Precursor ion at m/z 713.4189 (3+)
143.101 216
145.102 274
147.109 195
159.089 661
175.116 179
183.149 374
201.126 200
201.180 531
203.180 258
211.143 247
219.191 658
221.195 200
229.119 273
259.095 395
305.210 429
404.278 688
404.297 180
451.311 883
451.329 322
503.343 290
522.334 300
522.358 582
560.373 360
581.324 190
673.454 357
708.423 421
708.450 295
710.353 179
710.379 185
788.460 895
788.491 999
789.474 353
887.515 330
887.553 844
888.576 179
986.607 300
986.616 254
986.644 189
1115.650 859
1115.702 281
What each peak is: 451.31 y1 | 522.36 y2 | 708.42 y3 | 404.28 b1 | 503.34 b2 | 560.37 b3 | 673.45 b4 | 788.49 b5 | 887.55 b6 | 986.62 b7 | 1115.65 b8 | 229.12 ID internal | 305.21 cleaved tag
Match: [iTRAQ8plex]-VVGIDVVEMALWAK[iTRAQ8plex], probability 0.99
Elemental formula: C85[13C]14H164N22[15N]2O25S; Precursor error: -3.8 ppm; Cleavages seen: 11 of 13; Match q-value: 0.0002; Residues the ladder does not order: M9-L11

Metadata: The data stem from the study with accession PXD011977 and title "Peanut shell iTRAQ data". The material is from Arachis hypogaea. Experimental condition: run type: fraction series; material: shell; extract: high-pH reversed-phase peptide fraction; itraq channels: mixed treatment conditions. Proteolytic enzyme: trypsin. Run on TripleTOF 5600.